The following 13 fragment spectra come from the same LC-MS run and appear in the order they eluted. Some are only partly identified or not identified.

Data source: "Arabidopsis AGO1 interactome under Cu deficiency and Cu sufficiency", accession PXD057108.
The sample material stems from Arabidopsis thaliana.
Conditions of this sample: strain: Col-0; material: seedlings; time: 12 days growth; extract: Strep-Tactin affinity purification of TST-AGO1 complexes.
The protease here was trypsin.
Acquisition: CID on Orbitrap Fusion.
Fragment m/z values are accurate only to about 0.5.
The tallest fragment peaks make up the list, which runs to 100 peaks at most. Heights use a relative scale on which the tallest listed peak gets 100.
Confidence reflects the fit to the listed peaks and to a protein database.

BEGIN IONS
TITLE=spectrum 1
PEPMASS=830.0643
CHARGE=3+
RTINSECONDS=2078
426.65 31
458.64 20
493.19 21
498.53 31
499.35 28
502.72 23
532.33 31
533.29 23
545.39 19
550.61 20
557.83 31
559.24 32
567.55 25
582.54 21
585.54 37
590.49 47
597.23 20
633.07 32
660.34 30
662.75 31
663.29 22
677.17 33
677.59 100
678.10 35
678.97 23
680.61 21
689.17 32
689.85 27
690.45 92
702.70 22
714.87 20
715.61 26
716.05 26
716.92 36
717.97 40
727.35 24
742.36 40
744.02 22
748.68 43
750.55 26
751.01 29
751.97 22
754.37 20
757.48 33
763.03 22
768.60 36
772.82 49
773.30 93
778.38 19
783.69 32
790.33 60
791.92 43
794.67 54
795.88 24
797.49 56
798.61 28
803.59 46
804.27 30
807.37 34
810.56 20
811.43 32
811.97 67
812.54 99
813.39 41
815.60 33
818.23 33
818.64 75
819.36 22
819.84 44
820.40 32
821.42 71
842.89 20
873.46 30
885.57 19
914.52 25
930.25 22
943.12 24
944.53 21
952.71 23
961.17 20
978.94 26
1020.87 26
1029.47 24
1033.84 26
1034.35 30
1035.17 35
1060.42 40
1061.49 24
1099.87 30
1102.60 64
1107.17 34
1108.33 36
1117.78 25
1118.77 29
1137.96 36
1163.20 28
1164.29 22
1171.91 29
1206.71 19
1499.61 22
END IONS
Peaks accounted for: {"y4": 532.33, "y5 +Q": 660.34, "y9": 1060.42, "y11^2+ +FG": 633.07, "y13^2+ +GG": 689.85, "y14^2+ +Q(+0.98)": 754.37, "y15^2+ +Q": 818.64, "y18^2+ +GNN": 961.17, "b14^2+": 714.87, "b19^2+": 978.94, "b22^2+ +QEQ": 1171.91, "y9 M+1": 1061.49}
Best hit: VFHLAGNNQQ(+0.98)GGFGGSQQQQEQK - 40%; alternatively VFHLAGNNQQGGFGGSQQQQEQK as its M+1 isotope - 15%; alternatively VFHLAGNNQ(+0.98)QGGFGGSQQQQEQK - 15%; alternatively VFHLAGNN(+0.98)QQGGFGGSQQQQEQK - 10%; alternatively none of these - 20%

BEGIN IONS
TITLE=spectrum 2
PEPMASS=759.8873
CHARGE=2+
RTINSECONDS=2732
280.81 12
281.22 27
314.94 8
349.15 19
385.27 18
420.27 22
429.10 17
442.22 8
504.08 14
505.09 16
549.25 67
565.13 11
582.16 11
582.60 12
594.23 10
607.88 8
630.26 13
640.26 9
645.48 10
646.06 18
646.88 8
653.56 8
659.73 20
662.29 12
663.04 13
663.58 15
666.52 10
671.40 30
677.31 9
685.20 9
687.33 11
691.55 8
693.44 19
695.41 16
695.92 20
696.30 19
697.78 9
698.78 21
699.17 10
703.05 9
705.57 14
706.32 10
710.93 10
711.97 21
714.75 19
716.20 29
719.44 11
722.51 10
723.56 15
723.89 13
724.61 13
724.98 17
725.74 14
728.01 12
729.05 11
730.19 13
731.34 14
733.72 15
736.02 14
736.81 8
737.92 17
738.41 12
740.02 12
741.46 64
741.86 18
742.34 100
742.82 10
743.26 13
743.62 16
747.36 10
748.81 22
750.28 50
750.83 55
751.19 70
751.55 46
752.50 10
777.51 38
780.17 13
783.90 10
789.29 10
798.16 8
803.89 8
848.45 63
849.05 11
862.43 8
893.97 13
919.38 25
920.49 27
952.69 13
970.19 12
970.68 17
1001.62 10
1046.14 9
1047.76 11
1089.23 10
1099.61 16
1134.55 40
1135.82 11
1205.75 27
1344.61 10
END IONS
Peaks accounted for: {"y2 +C(+71.04)R": 349.15, "y3 +A": 420.27, "y4 +E": 549.25, "y5 +I": 662.29, "y6 +D": 777.51, "y7 +A": 848.45, "y8 +A": 919.38, "y10 +SQ": 1134.55, "b4": 385.27, "b7 +SQA": 671.40, "b8 +A": 742.34, "b11 +DIE": 1099.61, "b13 +AC(+71.04)": 1344.61, "p-H2O^2+": 751.19}
Best hit: SLLASQAADIEAC(+71.04)R - 90%
PTMs: propionamide on C13 | Calculated mass: 1517.7508 Da | Error: +6.1 ppm | Order not shown by the fragments: S1-A4, S5-Q6

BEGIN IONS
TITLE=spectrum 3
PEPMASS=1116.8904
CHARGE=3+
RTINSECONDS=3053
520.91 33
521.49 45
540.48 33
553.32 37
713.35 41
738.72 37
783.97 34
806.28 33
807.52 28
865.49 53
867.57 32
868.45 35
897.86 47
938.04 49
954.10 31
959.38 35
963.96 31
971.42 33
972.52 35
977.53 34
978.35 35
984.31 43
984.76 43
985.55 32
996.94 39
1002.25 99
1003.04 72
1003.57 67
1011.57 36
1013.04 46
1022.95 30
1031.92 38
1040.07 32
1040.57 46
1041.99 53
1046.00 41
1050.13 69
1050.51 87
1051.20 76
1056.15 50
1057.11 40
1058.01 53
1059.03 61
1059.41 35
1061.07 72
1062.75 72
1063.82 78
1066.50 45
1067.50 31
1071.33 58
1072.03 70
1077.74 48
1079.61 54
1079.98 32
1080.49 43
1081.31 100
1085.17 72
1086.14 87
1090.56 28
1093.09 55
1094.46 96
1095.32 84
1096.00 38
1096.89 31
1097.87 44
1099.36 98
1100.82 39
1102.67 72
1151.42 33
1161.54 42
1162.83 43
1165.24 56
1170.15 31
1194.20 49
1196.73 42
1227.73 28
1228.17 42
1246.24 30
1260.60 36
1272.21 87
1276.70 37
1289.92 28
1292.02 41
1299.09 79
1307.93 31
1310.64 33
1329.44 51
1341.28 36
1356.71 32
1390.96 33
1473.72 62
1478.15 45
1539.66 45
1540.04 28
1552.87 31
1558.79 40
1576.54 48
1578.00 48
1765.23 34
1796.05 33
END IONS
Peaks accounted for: none made
Best hit: unassigned

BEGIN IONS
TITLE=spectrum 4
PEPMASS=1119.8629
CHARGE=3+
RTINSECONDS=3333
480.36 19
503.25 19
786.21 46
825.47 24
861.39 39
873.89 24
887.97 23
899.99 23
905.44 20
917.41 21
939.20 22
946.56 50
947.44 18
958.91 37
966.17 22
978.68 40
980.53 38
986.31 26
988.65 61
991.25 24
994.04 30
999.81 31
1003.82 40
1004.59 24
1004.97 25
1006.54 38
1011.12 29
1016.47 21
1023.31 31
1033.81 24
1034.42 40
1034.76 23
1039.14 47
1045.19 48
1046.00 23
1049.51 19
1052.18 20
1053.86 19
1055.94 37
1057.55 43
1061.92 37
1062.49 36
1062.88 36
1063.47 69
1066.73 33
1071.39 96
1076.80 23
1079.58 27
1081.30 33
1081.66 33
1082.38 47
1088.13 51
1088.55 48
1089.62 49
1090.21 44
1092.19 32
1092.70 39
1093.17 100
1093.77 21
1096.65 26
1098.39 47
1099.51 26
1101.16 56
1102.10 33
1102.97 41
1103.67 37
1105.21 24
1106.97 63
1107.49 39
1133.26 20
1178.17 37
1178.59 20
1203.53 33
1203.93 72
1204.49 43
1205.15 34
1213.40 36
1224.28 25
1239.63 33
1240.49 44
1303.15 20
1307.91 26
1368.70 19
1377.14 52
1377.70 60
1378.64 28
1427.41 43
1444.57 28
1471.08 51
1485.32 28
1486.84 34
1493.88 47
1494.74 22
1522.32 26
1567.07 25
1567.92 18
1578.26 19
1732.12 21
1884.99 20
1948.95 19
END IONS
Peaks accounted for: {"y9": 1062.49, "y15^2+": 861.39, "y18^2+ +SGD": 991.25, "y21^2+ +VDC(+57.02)": 1178.17, "y23^2+ +FL": 1307.91, "y26^2+ +LEE": 1493.88, "b12": 1377.70, "b19^2+": 1034.42, "b20^2+ +K": 1098.39, "b27^2+": 1485.32, "b24-H2O^2+": 1303.15, "y19^2+ or b29^3+": 1071.39, "b12 M+1": 1378.64}
Best hit: VSNALEEFLVDC(+57.02)SGDDN(+0.98)AEKTPETAFQNKK - 25%; alternatively VSNALEEFLVDC(+57.02)SGDDNAEKTPETAFQ(+0.98)NKK - 20%; alternatively VSNALEEFLVDC(+57.02)SGDDNAEKTPETAFQN(+0.98)KK - 15%; alternatively VSNALEEFLVDC(+57.02)SGDDNAEKTPETAFQNKK as its M+1 isotope - 5%; alternatively none of these - 35%

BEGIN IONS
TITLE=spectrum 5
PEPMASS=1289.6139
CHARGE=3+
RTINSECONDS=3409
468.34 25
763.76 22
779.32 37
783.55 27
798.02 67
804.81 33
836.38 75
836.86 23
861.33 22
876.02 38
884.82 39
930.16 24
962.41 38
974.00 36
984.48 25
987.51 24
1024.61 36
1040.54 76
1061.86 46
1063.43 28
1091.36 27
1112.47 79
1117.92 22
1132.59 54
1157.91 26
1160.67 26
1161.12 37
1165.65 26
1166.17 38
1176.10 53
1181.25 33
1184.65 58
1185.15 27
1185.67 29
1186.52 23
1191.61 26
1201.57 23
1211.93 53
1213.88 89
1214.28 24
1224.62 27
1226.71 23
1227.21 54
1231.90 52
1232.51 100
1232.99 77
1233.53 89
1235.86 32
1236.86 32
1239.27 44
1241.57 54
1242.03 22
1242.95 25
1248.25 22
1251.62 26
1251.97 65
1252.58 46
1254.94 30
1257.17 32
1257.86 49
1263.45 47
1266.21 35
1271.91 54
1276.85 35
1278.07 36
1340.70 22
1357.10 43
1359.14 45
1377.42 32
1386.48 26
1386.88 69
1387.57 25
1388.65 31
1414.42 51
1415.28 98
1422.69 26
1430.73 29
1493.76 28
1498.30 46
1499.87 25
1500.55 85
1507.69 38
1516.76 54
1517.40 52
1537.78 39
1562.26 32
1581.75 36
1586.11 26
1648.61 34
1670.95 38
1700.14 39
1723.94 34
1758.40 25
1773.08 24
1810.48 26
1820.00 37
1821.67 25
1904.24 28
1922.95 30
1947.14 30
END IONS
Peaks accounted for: {"y7": 779.32, "y8 +G": 836.38, "y10 +GF": 1040.54, "y14": 1386.88, "y15 +L": 1499.87, "y19^2+": 930.16, "y32^2+": 1670.95, "y36^3+": 1266.21, "b12": 1422.69, "b13 +A": 1493.76, "b15^2+ +DL": 861.33, "b22^2+": 1184.65, "b23^2+ +L": 1241.57, "b26^2+ +SGS": 1357.10, "b27^2+ +D": 1414.42, "y12-H2O": 1224.62, "y25-H2O^2+": 1214.28}
Best hit: APETQYQHPEIQADLVTSSGSQLSGSDGFGPSYISGR - 90%
PTMs: none | Calculated mass: 3865.8031 Da | Error: +4.3 ppm | Order not shown by the fragments: P2-Q5, Y6-Q12, D14-L15, V16-S18, S19-Q22, S24-S26, G28-F29, P31-R37

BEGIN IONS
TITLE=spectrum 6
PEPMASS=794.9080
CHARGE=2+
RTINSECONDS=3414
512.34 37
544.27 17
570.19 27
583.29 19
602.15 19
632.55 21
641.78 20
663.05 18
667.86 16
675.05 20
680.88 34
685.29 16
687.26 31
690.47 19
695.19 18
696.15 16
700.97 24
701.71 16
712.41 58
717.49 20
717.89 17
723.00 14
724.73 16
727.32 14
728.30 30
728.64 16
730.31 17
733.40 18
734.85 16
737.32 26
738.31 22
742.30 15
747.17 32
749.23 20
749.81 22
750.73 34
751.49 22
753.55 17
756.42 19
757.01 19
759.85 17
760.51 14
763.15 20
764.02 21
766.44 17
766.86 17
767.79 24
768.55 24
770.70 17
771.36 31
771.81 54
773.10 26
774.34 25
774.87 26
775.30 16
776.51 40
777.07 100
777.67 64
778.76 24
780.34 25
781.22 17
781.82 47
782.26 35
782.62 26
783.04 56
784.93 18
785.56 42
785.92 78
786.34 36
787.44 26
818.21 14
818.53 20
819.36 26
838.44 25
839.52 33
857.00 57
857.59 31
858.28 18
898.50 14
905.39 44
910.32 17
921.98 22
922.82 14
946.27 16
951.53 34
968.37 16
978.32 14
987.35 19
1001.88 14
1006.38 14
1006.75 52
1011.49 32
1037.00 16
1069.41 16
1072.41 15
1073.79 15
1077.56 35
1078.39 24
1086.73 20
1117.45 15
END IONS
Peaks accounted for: {"y6": 818.53, "y7 +S": 905.39, "y8 +T": 1006.75, "y9 +A": 1077.56, "b5": 512.34, "b6 +A": 583.29, "b8 +TS": 771.36, "p-H2O^2+": 785.92, "y9 M+1": 1078.39}
Best hit: ADILVATSWDN(+0.98)QVR - 20%; alternatively ADILVATSWDNQ(+0.98)VR - 20%; alternatively none of these - 60%

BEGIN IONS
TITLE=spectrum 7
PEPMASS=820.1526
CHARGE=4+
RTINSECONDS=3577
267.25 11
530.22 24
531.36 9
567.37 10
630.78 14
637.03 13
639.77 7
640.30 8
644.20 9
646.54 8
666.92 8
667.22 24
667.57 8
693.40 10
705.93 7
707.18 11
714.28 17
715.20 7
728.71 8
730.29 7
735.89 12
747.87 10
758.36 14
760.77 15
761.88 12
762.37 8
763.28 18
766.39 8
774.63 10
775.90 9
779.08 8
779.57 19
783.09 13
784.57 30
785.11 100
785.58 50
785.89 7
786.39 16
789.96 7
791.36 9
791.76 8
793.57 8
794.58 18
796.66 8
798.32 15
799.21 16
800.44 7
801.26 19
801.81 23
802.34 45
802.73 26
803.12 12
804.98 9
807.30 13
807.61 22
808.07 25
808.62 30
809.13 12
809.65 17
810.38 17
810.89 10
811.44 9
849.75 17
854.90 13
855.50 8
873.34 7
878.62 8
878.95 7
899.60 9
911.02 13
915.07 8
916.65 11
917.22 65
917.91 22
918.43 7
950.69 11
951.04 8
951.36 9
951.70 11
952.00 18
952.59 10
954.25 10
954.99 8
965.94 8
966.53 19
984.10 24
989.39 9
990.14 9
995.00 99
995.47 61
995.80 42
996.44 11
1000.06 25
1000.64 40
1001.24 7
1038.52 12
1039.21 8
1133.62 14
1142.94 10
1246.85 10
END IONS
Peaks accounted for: {"y5": 530.22, "y7 +AL": 714.28, "y8 +A": 785.11, "y15^2+": 801.81, "y18^2+ +EVA": 951.70, "y19^2+ +P": 1000.06, "y26^3+": 917.22, "y27^3+ +F": 965.94, "y28^3+ +S": 995.00, "b11^2+": 639.77, "b22^2+": 1246.85, "y5 M+1": 531.36, "y7 M+1": 715.20}
Best hit: YMSFPGSHNQEPEVAFNISDKLAALNSGPR as its M+1 isotope - 70%; alternatively none of these - 30%

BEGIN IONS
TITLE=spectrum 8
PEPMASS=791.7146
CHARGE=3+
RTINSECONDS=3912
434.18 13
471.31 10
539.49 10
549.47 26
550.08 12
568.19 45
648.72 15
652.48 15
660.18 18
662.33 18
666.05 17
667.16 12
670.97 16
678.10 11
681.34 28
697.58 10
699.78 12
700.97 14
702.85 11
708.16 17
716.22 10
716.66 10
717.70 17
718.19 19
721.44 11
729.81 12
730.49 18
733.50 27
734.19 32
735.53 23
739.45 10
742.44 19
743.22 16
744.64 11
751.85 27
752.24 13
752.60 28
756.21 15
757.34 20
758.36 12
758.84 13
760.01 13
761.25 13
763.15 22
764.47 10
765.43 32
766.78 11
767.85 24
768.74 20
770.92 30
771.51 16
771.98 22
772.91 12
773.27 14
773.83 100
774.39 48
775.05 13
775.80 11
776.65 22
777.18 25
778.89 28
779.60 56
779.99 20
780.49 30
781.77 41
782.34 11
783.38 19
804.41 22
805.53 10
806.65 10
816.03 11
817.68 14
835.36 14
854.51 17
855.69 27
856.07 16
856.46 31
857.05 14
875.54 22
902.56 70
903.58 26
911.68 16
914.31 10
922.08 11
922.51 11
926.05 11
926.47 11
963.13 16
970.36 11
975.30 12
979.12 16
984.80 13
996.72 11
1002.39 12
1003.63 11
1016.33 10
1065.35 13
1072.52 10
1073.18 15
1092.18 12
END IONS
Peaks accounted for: {"y5": 549.47, "y6 +L": 662.33, "y7 +A": 733.50, "y8 +A": 804.41, "y9 +A": 875.54, "b17^2+": 856.07, "y8 M+1": 805.53}
Best hit: QFSGFVSDDSIGEQAAALDSSLK as its M+1 isotope - 40%; alternatively Q(+0.98)FSGFVSDDSIGEQAAALDSSLK - 35%; alternatively none of these - 25%

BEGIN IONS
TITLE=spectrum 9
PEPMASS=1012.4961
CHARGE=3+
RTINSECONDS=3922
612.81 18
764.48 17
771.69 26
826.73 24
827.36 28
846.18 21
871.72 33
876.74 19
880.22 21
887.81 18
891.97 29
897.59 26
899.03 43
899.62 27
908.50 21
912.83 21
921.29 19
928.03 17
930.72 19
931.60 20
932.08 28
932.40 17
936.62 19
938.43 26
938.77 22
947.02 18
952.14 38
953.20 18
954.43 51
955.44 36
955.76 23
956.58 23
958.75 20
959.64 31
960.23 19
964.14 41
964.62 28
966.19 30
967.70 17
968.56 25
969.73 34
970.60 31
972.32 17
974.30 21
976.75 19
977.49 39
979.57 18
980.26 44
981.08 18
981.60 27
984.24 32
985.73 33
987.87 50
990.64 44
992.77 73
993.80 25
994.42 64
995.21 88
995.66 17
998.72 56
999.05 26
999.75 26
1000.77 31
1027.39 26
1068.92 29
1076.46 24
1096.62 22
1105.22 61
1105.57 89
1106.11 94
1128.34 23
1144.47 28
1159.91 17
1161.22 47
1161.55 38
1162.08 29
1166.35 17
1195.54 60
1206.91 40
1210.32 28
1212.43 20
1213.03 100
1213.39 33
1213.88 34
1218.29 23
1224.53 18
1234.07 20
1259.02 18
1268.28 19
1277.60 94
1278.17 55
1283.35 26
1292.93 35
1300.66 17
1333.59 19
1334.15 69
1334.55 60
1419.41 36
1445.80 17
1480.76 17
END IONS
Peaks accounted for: {"y12": 1445.80, "y16^2+": 969.73, "y18^2+ +VD": 1076.46, "y19^2+ +G": 1105.22, "y21^2+ +SQ(+0.98)": 1213.03, "y23^2+ +LE": 1334.15, "y25^2+ +GI": 1419.41, "b8": 827.36, "b18^2+": 959.64, "y22^2+ or b23^2+": 1277.60}
Best hit: VVGILESQ(+0.98)GVDYETVDVLDDEYNHGLR - 30%; alternatively VVGILESQGVDYETVDVLDDEYNHGLR as its M+1 isotope - 15%; alternatively none of these - 55%

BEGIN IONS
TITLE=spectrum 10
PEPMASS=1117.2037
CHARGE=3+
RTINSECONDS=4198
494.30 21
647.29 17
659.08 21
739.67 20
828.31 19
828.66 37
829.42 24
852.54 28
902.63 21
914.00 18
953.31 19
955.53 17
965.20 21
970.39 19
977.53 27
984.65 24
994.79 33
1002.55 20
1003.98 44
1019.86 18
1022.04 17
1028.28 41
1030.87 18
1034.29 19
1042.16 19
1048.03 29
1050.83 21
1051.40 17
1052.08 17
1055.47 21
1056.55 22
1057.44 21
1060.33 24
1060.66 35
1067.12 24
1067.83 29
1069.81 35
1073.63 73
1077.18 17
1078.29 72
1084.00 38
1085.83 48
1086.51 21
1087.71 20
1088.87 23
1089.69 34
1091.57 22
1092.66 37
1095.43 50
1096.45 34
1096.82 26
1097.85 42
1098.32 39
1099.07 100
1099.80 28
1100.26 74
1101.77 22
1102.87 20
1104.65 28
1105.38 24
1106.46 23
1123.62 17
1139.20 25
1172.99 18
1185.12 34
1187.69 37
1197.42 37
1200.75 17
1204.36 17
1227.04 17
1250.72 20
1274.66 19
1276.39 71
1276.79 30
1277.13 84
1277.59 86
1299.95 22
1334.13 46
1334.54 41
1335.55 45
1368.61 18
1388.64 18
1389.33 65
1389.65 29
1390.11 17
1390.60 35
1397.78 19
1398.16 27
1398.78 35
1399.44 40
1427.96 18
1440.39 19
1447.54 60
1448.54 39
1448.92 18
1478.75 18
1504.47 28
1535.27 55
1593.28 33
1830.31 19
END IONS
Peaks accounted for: {"y18^2+": 1055.47, "y19^2+ +S": 1098.32, "y22^2+ +PQM": 1276.39, "y23^2+ +D": 1334.13, "y24^2+ +Q": 1398.16, "y25^2+ +V": 1447.54, "y26^2+ +L": 1504.47, "y28^3+ +TA": 1060.66, "b20^2+": 1067.83, "b26^2+": 1399.44}
Best hit: LGTALVQDPQMSPFLDAFSN(+0.98)PETAEHFTER - 25%; alternatively ENEIRPFGNPRGSDSANLDC(+57.02)AAEIM(+15.99)IRSGR as its M+1 isotope - 10%; alternatively LGTALVQDPQ(+0.98)MSPFLDAFSNPETAEHFTER - 5%; alternatively LGTALVQDPQMSPFLDAFSNPETAEHFTER as its M+1 isotope - 5%; alternatively none of these - 55%

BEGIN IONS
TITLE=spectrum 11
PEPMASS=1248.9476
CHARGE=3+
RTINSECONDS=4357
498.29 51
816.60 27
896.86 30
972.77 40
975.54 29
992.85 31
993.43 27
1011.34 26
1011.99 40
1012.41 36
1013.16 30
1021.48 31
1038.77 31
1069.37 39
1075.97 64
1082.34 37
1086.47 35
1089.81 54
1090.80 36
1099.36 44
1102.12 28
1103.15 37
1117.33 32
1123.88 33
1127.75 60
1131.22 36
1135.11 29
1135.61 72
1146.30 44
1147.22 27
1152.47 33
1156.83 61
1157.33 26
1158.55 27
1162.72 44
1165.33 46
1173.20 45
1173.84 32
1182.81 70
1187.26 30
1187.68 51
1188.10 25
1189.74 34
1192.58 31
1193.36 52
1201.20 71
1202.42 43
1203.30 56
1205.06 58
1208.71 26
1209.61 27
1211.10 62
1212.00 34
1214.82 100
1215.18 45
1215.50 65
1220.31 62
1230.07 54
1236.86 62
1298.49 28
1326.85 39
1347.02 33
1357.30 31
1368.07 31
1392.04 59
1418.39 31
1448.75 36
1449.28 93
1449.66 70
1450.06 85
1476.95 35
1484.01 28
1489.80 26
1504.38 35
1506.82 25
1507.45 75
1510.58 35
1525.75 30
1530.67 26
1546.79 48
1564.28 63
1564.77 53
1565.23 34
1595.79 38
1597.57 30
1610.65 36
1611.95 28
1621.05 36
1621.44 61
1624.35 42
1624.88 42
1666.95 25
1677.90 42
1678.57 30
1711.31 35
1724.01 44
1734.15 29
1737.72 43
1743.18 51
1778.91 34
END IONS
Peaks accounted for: {"y4": 498.29, "y8": 975.54, "y18^2+": 1011.99, "y19^2+ +K": 1075.97, "y20^2+ +Y": 1157.33, "y24^2+": 1357.30, "y26^2+ +PS": 1449.28, "y27^2+ +D": 1506.82, "y28^2+ +D": 1564.28, "y29^2+ +L": 1621.05, "y30^2+ +N": 1677.90, "b27^2+": 1510.58, "b29^2+ +NL": 1624.35, "y29-H2O^2+": 1611.95}
Best hit: C(+57.02)TENLDDPSDADVYKPSLGYISTLN(+0.98)SYNLPILR - 70%; alternatively none of these - 30%

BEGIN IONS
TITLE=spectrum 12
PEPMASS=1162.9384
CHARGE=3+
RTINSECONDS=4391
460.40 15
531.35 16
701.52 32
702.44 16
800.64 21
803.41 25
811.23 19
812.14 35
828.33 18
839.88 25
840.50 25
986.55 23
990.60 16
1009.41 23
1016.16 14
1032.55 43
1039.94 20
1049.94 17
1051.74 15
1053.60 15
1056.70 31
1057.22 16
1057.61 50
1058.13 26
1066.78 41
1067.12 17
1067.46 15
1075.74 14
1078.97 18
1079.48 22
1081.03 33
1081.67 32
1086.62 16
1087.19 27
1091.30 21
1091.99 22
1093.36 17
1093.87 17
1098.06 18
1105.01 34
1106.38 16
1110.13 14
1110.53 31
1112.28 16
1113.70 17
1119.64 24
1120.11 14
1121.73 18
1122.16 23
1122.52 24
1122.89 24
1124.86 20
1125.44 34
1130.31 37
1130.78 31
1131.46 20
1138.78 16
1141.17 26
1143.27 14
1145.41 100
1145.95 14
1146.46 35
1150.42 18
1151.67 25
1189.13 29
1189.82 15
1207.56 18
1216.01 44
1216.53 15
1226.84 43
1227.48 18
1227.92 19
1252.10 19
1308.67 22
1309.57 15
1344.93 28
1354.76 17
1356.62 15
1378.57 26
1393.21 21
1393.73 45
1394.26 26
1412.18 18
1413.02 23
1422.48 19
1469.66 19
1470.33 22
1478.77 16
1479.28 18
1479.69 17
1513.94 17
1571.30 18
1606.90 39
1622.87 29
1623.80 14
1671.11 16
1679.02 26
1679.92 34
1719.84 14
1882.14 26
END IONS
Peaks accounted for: {"y4": 460.40, "y5 +A": 531.35, "y7 +GL": 701.52, "y8 +V": 800.64, "y10 +N(+0.98)A": 986.55, "y11 +A": 1057.61, "y17": 1622.87, "y17^2+": 812.14, "y18 +G": 1679.92, "y18^2+": 840.50, "y20 +TT": 1882.14, "y23^2+ +IEV": 1112.28, "y25^2+ +PG": 1189.13, "b9": 1009.41, "b10 +T": 1110.53, "b11 +P": 1207.56, "b21^2+": 1066.78, "b22^2+ +Q": 1130.31, "b24^2+ +GI": 1216.01, "b26^2+ +AN(+0.98)": 1308.67, "b28^2+ +AV": 1393.73, "b29^2+ +G": 1422.48, "b30^2+ +L": 1478.77, "b34^2+": 1671.11, "b22-H2O^2+": 1121.73, "y7 M+1": 702.44, "y17 M+1": 1623.80}
Best hit: TPGHPENFETPGIEVTTGPLGQGIAN(+0.98)AVGLALAEK - 65%; alternatively TPGHPENFETPGIEVTTGPLGQ(+0.98)GIANAVGLALAEK - 20%; alternatively none of these - 15%

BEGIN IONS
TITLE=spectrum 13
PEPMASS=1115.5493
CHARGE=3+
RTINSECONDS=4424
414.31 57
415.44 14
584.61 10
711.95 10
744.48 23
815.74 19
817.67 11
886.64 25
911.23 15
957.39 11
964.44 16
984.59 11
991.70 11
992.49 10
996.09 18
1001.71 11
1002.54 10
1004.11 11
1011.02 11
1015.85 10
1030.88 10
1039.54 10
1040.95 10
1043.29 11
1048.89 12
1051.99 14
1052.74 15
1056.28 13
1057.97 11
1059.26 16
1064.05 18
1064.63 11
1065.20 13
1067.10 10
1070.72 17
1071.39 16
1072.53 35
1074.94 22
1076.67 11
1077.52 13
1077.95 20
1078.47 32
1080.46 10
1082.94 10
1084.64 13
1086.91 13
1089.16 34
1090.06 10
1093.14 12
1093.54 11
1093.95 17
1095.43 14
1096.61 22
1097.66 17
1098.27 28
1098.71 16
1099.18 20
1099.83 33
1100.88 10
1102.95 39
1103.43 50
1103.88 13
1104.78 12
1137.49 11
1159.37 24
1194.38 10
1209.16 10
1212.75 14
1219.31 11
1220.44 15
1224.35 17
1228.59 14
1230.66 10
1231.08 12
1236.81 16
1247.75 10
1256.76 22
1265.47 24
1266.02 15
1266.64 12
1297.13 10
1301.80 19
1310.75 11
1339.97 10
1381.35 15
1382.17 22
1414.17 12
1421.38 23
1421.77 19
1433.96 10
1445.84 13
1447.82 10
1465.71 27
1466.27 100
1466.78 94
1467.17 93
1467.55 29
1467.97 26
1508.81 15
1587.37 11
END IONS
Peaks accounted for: {"y4": 414.31, "y7 +C(+57.02)GI": 744.48, "y9 +AA": 886.64, "y10 +A": 957.39, "y20^2+": 1089.16, "b10": 1039.54, "b19^2+": 1064.63, "b23^2+": 1266.02, "b25^2+ +AC(+57.02)": 1381.35, "b27^2+ +GI": 1466.27, "y4 M+1": 415.44}
Best hit: AHTFLGDPAQ(+0.98)EDEIFPNMLLFAAAC(+57.02)GIPAAR - 35%; alternatively AHTFLGDPAQEDEIFPNMLLFAAAC(+57.02)GIPAAR as its M+1 isotope - 25%; alternatively AHTFLGDPAQEDEIFPN(+0.98)MLLFAAAC(+57.02)GIPAAR - 10%; alternatively none of these - 30%